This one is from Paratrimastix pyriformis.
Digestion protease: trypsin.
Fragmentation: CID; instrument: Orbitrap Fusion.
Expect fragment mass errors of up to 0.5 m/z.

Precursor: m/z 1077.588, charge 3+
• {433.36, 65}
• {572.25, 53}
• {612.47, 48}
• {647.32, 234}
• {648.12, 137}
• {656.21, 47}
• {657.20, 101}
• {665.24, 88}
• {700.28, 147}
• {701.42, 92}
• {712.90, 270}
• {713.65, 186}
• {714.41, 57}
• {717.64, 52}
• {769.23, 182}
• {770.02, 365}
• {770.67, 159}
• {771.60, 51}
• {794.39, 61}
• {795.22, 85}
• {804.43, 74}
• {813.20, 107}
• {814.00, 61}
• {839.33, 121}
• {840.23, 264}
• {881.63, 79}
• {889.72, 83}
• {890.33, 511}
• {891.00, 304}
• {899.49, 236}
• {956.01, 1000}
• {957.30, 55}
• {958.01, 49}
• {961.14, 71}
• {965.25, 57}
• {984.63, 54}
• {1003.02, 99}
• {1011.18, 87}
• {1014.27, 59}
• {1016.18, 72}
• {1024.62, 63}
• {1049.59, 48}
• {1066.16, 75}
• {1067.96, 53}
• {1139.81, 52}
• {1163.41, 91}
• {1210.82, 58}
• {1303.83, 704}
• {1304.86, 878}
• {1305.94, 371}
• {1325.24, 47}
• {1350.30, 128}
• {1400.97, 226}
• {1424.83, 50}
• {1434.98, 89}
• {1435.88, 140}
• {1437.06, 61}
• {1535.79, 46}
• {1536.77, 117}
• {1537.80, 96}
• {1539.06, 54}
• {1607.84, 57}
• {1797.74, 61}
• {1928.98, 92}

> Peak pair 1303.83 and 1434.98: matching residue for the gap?
Taking the difference yields 131.15, in agreement with methionine (M), residue mass 131.04.

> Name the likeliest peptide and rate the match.
[TMT6plex]-QTLQPDVQTALLSATMPADILEMTGK[TMT6plex] 99%

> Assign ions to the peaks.
  433.36 y2
  665.24 y4
  794.39 y5
  1303.83 y10
  1434.98 y11
  1535.79 y12
  572.25 b3
  700.28 b4
  1139.81 b8
  1424.83 b11
  712.90 b11++
  813.20 b13++
  899.49 b15++
  647.32 y4-H2O
  1607.84 b13-NH3
  795.22 y13-H2O++ or y13-NH3++
  839.33 b14-H2O++ or y14-NH3++
  890.33 b15-H2O++ or y6-NH3
  956.01 b16-H2O++ or b16-NH3++

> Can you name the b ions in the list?
b3, b4, b8, b11, b13 and b15.

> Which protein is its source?
RNA helicase (PAPYR_2619, A0ABQ8UPS0), residues 203 to 228.

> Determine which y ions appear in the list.
y2, y4, y5, y10, y11 and y12.

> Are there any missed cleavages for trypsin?
None present.